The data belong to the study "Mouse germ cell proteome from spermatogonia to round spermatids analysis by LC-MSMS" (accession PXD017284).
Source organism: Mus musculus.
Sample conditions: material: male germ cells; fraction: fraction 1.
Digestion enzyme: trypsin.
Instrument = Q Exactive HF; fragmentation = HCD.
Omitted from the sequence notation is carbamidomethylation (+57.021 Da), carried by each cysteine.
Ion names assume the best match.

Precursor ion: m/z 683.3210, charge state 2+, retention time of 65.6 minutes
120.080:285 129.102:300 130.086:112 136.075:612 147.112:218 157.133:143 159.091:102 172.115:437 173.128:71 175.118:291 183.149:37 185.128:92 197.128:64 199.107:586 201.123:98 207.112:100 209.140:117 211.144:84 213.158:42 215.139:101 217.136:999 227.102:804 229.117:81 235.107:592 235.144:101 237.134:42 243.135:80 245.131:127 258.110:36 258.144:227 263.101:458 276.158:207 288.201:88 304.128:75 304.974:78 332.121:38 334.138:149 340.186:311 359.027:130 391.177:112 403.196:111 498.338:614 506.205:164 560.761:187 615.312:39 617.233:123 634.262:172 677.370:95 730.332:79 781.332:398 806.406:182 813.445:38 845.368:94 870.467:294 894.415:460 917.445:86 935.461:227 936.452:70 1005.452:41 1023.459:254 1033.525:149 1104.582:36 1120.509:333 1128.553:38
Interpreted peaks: immonium F 120.08; y1-H2O 129.10; y1-NH3 130.09; y1 147.11; a2 217.14; b2 245.13; y2-H2O 258.14; internal-LPE 340.19; y3 391.18; y4 506.21; y9(2+) 560.76; internal-PELFQ 615.31; y5-NH3 617.23; y5 634.26; internal-PELFQD 730.33; y6 781.33; y7 894.42; y8-H2O 1005.45; y8 1023.46; y9 1120.51
Candidates, best first:
  MLPELFQDDEK isolated at M+1 (prob. 0.90)
  [-17.0265]-QGYVEENFQIR (prob. 0.05)
More than one sequence is compatible with the scan.
Modifications: none
Chemical formula: C60H93N13O21S
Monoisotopic mass: 1363.6330 Da
Share of listed intensity explained: 38%
Bond coverage: 8 of 10
Looks chimeric with: DFAYGEADPLIR, charge 2, m/z 683.83; its peaks: y1 175.12; b2 263.10; y2 288.20; b3 334.14; y4 498.34; y7 813.45; y8 870.47; y9 1033.53